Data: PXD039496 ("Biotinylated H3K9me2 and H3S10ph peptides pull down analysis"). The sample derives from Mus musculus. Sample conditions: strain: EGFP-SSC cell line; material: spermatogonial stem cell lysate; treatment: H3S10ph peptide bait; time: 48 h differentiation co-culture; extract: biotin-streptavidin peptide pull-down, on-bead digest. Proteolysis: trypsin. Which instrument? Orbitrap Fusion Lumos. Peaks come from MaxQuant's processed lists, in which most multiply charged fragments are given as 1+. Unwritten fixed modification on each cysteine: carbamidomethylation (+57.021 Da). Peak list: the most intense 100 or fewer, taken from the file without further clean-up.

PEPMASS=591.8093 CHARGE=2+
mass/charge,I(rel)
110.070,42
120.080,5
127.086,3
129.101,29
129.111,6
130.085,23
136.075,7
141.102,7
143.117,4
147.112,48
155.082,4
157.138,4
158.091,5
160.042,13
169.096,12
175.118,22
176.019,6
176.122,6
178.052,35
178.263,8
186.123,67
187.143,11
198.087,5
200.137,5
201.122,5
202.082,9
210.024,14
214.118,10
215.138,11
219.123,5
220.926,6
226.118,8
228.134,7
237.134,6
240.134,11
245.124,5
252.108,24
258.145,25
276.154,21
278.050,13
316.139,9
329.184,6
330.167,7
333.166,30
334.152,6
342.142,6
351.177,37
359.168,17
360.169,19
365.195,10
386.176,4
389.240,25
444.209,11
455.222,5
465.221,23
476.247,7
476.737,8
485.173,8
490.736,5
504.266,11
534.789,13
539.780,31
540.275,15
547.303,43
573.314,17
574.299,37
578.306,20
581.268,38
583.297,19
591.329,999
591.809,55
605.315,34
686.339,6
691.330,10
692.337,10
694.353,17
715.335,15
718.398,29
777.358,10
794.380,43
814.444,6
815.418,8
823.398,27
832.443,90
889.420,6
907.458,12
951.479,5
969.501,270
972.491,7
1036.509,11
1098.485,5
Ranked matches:
#1 NVHNITDLEK (0.99)
Modifications: none
Monoisotopic mass: 1181.6041 Da
Precursor error: -0.0 ppm
Intensity explained: 41%
Organism: Mus musculus
Annotation:
y8+	969.501
y7+	832.443
a2+	186.123
p++	591.809
y1+	147.112
b7+	794.380
imm H	110.070
b3+	351.177
y5+	605.315
b3-H2O+	333.166
y6+	718.398
y1-H2O+	129.101
y2-H2O+	258.145
y3+	389.240
internal-HN	252.108
y1-NH3+	130.085
b4+	465.221
y2+	276.154
b5+	578.306
p-NH3++	583.297
y9++	534.789
b8+	907.458
internal-IT	215.138
y4+	504.266
b9+	1036.509
internal-NITD	444.209
internal-IT-CO	187.143
b7-NH3+	777.358
internal-HNI	365.195
b2+	214.118
y8-NH3++	476.737
y7-NH3+	815.418
internal-ITD	330.167
internal-NI	228.134
y8-H2O++	476.247
b3-NH3+	334.152
internal-VH	237.134
internal-NIT	329.184